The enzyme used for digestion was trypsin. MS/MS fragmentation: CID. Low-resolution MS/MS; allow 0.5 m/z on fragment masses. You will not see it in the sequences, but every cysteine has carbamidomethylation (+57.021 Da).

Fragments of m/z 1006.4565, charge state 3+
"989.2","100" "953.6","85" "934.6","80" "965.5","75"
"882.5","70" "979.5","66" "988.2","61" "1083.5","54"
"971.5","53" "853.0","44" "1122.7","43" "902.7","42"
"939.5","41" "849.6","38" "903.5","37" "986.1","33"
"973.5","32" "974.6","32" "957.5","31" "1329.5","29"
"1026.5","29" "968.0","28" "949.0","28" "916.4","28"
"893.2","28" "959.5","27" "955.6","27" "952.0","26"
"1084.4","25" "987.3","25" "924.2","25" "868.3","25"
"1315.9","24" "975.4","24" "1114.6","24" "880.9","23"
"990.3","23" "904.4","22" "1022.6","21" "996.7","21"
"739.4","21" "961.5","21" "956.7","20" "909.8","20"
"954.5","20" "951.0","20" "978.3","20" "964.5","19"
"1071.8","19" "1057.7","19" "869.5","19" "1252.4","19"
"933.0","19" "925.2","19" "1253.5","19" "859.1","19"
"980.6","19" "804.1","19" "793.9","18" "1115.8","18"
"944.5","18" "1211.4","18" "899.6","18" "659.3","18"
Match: LDGTEEETFKPAIEQDMGSAEEAYAGTK, probability 90%
Modified residues: none
Molecular formula: C128H197N31O51S
Calculated monoisotopic mass: 3016.3495 Da
Precursor error: -0.6 ppm
Matched intensity: 24%
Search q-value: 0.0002
Precursor neutral mass: 3016.348 Da
Peaks accounted for:
"989.2","100" [n/a] "953.6","85" [n/a] "934.6","80" [y18^2] "965.5","75" [n/a]
"882.5","70" [n/a] "979.5","66" [n/a] "988.2","61" [n/a] "1083.5","54" [y11]
"971.5","53" [n/a] "853.0","44" [n/a] "1122.7","43" [y21^2] "902.7","42" [b16^2]
"939.5","41" [y9] "849.6","38" [n/a] "903.5","37" [n/a] "986.1","33" [n/a]
"973.5","32" [n/a] "974.6","32" [n/a] "957.5","31" [n/a] "1329.5","29" [y13]
"1026.5","29" [y10] "968.0","28" [b17^2] "949.0","28" [n/a] "916.4","28" [n/a]
"893.2","28" [n/a] "959.5","27" [n/a] "955.6","27" [n/a] "952.0","26" [n/a]
"1084.4","25" [y11 isotope] "987.3","25" [n/a] "924.2","25" [n/a] "868.3","25" [y8]
"1315.9","24" [n/a] "975.4","24" [n/a] "1114.6","24" [n/a] "880.9","23" [n/a]
"990.3","23" [n/a] "904.4","22" [n/a] "1022.6","21" [b9] "996.7","21" [b18^2]
"739.4","21" [y7] "961.5","21" [n/a] "956.7","20" [n/a] "909.8","20" [n/a]
"954.5","20" [n/a] "951.0","20" [n/a] "978.3","20" [n/a] "964.5","19" [n/a]
"1071.8","19" [n/a] "1057.7","19" [n/a] "869.5","19" [n/a] "1252.4","19" [n/a]
"933.0","19" [n/a] "925.2","19" [n/a] "1253.5","19" [n/a] "859.1","19" [n/a]
"980.6","19" [n/a] "804.1","19" [n/a] "793.9","18" [y15^2] "1115.8","18" [n/a]
"944.5","18" [n/a] "1211.4","18" [n/a] "899.6","18" [n/a] "659.3","18" [n/a]